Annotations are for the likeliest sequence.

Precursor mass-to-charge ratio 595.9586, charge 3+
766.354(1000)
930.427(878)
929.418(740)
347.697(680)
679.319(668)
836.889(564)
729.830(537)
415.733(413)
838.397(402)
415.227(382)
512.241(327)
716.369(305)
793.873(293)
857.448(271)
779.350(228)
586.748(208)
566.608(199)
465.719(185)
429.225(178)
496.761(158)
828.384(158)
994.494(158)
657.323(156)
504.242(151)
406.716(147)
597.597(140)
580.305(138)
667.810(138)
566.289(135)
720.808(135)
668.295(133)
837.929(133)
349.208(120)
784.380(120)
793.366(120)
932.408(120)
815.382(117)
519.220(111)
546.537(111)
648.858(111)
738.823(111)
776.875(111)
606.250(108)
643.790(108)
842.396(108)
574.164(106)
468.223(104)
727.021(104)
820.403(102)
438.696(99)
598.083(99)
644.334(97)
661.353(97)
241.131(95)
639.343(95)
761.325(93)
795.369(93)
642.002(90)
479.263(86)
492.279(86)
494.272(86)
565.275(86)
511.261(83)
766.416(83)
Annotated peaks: 349.21 (y3 +TTK); 565.28 (y5 +TD); 679.32 (y6 +N); 766.35 (y7 +S); 929.42 (y8 +Y); 793.37 (y14²⁺); 836.89 (y15²⁺ +S); 347.70 (b7²⁺); 857.45 (b8 +Y); 429.23 (b8²⁺); 586.75 (y10-NH3²⁺); 643.79 (y11-NH3²⁺); 720.81 (y13-NH3²⁺); 784.38 (y14-H2O²⁺); 828.38 (y15-NH3²⁺); 580.31 (b6-NH3)
Proposed peptides:
1. ISKPGNPYYSNTDTTK	near certain
Molecular formula: C78H120N20O28
Monoisotopic mass: 1784.8581 Da
Bonds covered: 8 of 15
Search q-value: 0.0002
Residues whose order the peaks leave open: K3-P7, T12-D13, T14-K16

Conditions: Sample species: Flavobacterium sp. F52. Sample conditions: strain: DSM2064 (UW101); material: whole cells; medium: minimal A medium with xyloglucan. Enzyme used for proteolysis: trypsin. Tandem mass spectra were obtained on Orbitrap Fusion.